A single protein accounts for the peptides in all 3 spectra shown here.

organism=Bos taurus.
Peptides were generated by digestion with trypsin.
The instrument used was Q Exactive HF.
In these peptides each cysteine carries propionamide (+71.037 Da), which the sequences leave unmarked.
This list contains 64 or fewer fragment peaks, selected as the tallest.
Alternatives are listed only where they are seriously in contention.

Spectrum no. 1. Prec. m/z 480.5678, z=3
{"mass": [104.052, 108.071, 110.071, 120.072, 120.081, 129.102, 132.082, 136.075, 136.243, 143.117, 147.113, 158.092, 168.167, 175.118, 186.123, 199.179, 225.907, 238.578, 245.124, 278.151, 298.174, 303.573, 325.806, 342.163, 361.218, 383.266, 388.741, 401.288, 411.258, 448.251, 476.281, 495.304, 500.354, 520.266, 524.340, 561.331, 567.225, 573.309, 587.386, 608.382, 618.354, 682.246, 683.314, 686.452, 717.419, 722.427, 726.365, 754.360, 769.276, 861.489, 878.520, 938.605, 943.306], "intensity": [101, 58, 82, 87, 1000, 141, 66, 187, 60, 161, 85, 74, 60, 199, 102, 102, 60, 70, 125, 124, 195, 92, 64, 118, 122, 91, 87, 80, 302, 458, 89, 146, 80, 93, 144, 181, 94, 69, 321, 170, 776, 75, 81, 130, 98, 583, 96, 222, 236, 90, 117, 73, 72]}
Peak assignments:
147.113 → y1 +K
278.151 → y2 +M
567.225 → y4 +CD
682.246 → y5 +D
769.276 → y6 +S
298.174 → b3 +SPL
411.258 → b4 +I
524.340 → b5 +I
129.102 → y1-H2O
104.052 → M immonium
120.081 → F immonium
Suggested sequence: SPLIIFSDCDMK
Est. probability: 99%
Likely also present: RHPEYAVSVLLR, charge 3, m/z 480.61; its peaks: y1 175.118, y4 500.354, y5 587.386, y6 686.452, b6 754.360

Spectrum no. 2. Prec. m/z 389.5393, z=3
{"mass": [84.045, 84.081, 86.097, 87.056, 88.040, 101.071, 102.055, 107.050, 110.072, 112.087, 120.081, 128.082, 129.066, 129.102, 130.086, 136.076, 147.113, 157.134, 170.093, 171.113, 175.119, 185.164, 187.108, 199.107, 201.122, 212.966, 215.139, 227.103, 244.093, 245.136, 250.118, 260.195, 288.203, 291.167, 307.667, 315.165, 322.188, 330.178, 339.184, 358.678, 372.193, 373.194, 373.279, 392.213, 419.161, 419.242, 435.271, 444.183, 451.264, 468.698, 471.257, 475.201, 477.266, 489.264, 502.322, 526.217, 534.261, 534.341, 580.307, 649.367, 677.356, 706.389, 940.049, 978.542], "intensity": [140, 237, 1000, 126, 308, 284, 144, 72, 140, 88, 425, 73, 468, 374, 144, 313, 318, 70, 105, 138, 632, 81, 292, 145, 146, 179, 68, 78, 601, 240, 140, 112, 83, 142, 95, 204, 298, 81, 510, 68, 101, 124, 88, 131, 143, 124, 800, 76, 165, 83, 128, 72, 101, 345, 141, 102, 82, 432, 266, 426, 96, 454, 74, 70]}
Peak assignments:
147.113 → y1 +K
291.167 → y3 +GS
392.213 → y4 +T
489.264 → y5 +P
245.136 → y5++
534.261 → y11++
187.108 → b2 +VS
129.102 → y1-H2O
130.086 → y1-NH3
471.257 → y5-H2O
84.081 → K-NH3 immonium
120.081 → F immonium
Suggested sequence: VSFTGSVPTGSK
Est. probability: 99%

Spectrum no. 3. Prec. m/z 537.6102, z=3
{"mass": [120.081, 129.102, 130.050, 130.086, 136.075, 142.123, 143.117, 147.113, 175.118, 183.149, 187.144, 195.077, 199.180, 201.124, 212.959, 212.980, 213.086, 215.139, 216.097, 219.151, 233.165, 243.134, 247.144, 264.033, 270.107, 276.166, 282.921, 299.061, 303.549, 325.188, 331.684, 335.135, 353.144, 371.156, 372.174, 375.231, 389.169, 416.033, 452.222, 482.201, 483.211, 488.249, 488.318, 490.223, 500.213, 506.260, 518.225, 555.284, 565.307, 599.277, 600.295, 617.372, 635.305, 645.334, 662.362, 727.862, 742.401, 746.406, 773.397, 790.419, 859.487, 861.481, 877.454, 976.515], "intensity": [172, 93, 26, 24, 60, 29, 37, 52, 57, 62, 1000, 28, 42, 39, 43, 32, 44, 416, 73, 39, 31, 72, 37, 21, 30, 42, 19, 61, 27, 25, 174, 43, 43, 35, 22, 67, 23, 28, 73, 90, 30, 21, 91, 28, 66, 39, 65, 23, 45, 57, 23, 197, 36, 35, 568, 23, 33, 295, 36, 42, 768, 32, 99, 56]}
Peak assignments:
175.118 → y1 +R
452.222 → y3 +NY
565.307 → y4 +L
662.362 → y5 +P
331.684 → y5++
790.419 → y6 +Q
877.454 → y7 +S
976.515 → y8 +V
130.050 → b1 +(ac)-S
389.169 → b4 +TGT
635.305 → b6 +FV
645.334 → y5-NH3
773.397 → y6-NH3
213.086 → b2-H2O
270.107 → b3-H2O
371.156 → b4-H2O
518.225 → b5-H2O
325.188 → internal PLN
488.249 → internal PLNY
120.081 → F immonium
136.075 → Y immonium
Suggested sequence: (ac)-STGTFVVSQPLNYR
Est. probability: 99%
Likely also present: TILEELVTR, charge 2, m/z 537.31; its peaks: b2 215.139, y2 276.166, y3 375.231, y4 488.318, y6 746.406, y7 859.487

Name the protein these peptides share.
4-trimethylaminobutyraldehyde dehydrogenase (ALDH9A1, Q2KJH9).

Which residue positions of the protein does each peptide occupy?
STGTFVVSQPLNYR (2-15), VSFTGSVPTGSK (228-239), SPLIIFSDCDMK (259-270).

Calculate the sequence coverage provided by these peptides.
Covered residues: 38/494 (8%).